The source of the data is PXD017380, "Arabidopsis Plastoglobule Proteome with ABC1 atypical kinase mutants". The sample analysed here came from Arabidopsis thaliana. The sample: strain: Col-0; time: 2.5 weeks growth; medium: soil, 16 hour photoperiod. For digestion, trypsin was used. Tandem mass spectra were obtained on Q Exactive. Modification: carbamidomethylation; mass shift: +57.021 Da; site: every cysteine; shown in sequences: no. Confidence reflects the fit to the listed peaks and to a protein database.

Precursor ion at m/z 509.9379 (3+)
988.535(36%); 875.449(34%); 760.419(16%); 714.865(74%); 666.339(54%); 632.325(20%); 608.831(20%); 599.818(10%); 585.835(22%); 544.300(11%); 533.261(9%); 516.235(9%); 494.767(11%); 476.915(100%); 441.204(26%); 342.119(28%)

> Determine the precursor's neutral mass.
Multiplying (m/z − 1.00728) by 3 gives a neutral mass of 1526.792 Da.

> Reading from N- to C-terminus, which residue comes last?
Lysine [K].

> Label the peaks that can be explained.
b4 = 441.204, y12+++ = 476.915, y8++ = 494.767, y4-NH3 = 516.235, y4 = 533.261, y9++ = 544.300, y10-H2O++ = 599.818, y10++ = 608.831, y5 = 632.325, y11++ = 666.339, y12++ = 714.865, y6 = 760.419, y7 = 875.449, y8 = 988.535

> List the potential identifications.
VPDEVIDKVQEEK (99%)